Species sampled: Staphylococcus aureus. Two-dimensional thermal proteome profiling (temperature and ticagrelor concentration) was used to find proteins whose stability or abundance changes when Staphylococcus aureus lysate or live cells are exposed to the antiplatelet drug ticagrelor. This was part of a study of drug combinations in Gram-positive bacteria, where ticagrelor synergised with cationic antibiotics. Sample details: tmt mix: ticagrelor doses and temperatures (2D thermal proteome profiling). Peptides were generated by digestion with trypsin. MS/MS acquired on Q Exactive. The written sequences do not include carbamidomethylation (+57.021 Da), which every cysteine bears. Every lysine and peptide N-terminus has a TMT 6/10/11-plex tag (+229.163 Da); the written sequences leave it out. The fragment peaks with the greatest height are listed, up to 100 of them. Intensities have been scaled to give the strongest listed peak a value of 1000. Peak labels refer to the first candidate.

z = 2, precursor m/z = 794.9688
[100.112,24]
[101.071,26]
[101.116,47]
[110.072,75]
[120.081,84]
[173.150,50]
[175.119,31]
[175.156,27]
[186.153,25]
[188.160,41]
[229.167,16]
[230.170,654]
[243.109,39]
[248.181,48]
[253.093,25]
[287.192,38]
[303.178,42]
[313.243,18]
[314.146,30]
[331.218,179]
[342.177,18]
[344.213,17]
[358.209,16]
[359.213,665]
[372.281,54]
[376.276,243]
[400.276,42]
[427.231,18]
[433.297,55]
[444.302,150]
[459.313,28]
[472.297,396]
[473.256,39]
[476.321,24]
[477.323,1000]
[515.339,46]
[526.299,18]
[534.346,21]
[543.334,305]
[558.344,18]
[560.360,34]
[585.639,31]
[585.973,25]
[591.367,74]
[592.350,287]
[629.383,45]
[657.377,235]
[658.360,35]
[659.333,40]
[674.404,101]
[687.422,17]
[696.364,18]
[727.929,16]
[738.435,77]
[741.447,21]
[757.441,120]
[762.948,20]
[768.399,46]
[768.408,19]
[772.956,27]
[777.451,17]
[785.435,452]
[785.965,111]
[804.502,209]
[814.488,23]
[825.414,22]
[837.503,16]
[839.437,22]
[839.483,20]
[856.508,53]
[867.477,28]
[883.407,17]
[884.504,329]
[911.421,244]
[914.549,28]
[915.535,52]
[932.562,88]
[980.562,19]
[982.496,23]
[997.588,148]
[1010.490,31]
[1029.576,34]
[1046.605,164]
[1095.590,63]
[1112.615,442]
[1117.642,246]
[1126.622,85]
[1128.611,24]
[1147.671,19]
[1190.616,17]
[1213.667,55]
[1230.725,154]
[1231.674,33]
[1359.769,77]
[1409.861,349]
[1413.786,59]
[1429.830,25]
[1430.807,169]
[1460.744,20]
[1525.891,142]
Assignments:
101.071,immonium Q
230.170,tag ion
243.109,internal-NQ
314.146,internal-ANQ
331.218,a1
342.177,internal-NQV
359.213,b1
376.276,y1
427.231,internal-IANQ
444.302,a2
459.313,y2-H2O
472.297,b2
477.323,y2
515.339,a3
543.334,b3
592.350,y3
629.383,a4
657.377,b4
687.422,y4-H2O
757.441,a5
768.408,b5-NH3
785.435,b5
785.965,p-H2O++
804.502,y5
856.508,a6
867.477,b6-NH3
884.504,b6
914.549,y6-H2O
915.535,y6-NH3
932.562,y6
980.562,b7-NH3
997.588,b7
1029.576,y7-NH3
1046.605,y7
1095.590,b8-NH3
1112.615,b8
1117.642,y8
1213.667,b9
1230.725,y9
Putative peptide: EIANQVLDTK
Certainty: 0.99
Not ruled out: n/a
Modifications: only the fixed ones; Bonds covered: 9 of 9; Source protein: Elongation factor Ts (tsf, P64054); Species: Staphylococcus aureus; Precursor neutral mass: 1587.923 Da; Order not fixed by the main ion series: none